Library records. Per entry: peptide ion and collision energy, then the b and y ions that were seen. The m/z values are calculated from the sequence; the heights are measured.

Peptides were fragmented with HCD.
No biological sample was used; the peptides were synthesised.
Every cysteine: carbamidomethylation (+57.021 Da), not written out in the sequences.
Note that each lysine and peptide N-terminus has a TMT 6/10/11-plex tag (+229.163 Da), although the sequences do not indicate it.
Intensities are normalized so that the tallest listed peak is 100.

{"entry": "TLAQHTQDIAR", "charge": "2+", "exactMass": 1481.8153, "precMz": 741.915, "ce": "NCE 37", "mass_to_charge": [175.119, 246.156, 331.218, 359.240, 390.732, 444.302, 505.285, 515.339, 562.799, 602.326, 619.341, 643.398, 654.859, 703.373, 780.457, 840.432, 968.491, 1009.563, 1039.528, 1124.590, 1152.612, 1237.674], "y": [100, 11, 54, 92, 7, 32, 10, 35, 94, 10, 14, 57, 12, 26, 28, 39, 22, 9, 46, 37, 40, 9], "ion": ["y1", "y2", "b1", "y3", "b5²⁺", "b2", "b7²⁺", "b3", "b8²⁺", "y5", "b9²⁺", "b4", "b10²⁺", "y6", "b5", "y7", "y8", "b7", "y9", "b8", "y10", "b9"]}

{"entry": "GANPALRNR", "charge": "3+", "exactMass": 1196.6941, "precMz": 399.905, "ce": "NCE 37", "mass_to_charge": [175.119, 279.677, 287.192, 289.162, 358.229, 363.722, 420.744, 472.272, 558.347, 629.384, 640.362, 726.437], "y": [57, 3, 8, 6, 21, 10, 5, 100, 4, 4, 6, 6], "ion": ["y1", "y4²⁺", "b1", "y2", "b2", "y6²⁺", "y7²⁺", "b3", "y4", "y5", "b5", "y6"]}

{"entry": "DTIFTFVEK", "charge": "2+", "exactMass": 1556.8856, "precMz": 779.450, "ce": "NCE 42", "mass_to_charge": [345.197, 376.276, 446.245, 505.318, 559.329, 604.387, 706.397, 751.455, 807.445, 852.503, 954.513, 999.571, 1053.582, 1112.655, 1182.624, 1213.703], "y": [93, 59, 100, 35, 51, 19, 32, 15, 23, 12, 10, 10, 5, 3, 2, 2], "ion": ["b1", "y1", "b2", "y2", "b3", "y3", "b4", "y4", "b5", "y5", "b6", "y6", "b7", "y7", "b8", "y8"]}

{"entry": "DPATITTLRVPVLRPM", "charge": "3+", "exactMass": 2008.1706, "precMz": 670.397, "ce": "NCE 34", "mass_to_charge": [247.111, 345.197, 356.712, 513.287, 516.296, 540.839, 591.363, 599.853, 614.335, 641.887, 649.388, 712.417, 727.419, 747.448, 748.953, 803.990, 811.486, 828.466, 832.998, 929.514], "y": [31, 64, 7, 5, 4, 4, 2, 24, 16, 5, 11, 45, 9, 13, 4, 16, 22, 7, 100, 5], "ion": ["y2", "b1", "y6²⁺", "b3", "y4", "y9²⁺", "y10²⁺", "b9²⁺", "b4", "y11²⁺", "b10²⁺", "y6", "b5", "b12²⁺", "y13²⁺", "b13²⁺", "y7", "b6", "y15²⁺", "b7"]}

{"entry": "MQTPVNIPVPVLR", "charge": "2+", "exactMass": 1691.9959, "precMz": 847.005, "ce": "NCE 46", "mass_to_charge": [175.119, 288.203, 361.211, 387.271, 397.268, 484.324, 489.269, 583.393, 590.317, 680.445, 687.370, 786.438, 793.529, 900.481, 907.572, 1006.641, 1013.565, 1103.693, 1204.741, 1332.800], "y": [80, 13, 100, 3, 5, 39, 91, 3, 67, 31, 3, 19, 7, 39, 5, 2, 7, 15, 2, 2], "ion": ["y1", "y2", "b1", "y3", "y7²⁺", "y4", "b2", "y5", "b3", "y6", "b4", "b5", "y7", "b6", "y8", "y9", "b7", "y10", "y11", "y12"]}

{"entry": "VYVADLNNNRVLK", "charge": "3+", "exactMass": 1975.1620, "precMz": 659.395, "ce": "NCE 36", "mass_to_charge": [329.239, 372.768, 376.276, 429.790, 486.811, 489.360, 492.302, 588.428, 591.370, 600.375, 657.888, 662.407, 693.407, 694.878, 742.941, 744.412, 777.434, 800.954, 824.473, 890.518, 1004.561], "y": [34, 1, 47, 3, 5, 30, 21, 18, 17, 100, 4, 10, 8, 9, 10, 4, 50, 4, 30, 6, 3], "ion": ["b1", "y4²⁺", "y1", "y5²⁺", "y6²⁺", "y2", "b2", "y3", "b3", "y8²⁺", "y9²⁺", "b4", "y10²⁺", "b10²⁺", "y11²⁺", "b11²⁺", "b5", "b12²⁺", "y12²⁺", "b6", "b7"]}

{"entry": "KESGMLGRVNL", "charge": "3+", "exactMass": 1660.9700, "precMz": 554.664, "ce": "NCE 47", "mass_to_charge": [132.102, 246.145, 294.218, 358.739, 402.255, 430.766, 496.286, 501.314, 552.828, 558.336, 581.339, 587.428, 671.420, 716.471, 802.460, 859.482, 860.524, 946.514, 991.565, 1075.556, 1161.670], "y": [9, 10, 16, 24, 15, 78, 100, 5, 31, 23, 35, 5, 8, 2, 3, 8, 8, 17, 5, 8, 2], "ion": ["y1", "y2", "b1²⁺", "b2²⁺", "b3²⁺", "b4²⁺", "b5²⁺", "y4", "b6²⁺", "y5", "b7²⁺", "b1", "y6", "b2", "y7", "y8", "b4", "y9", "b5", "y10", "b7"]}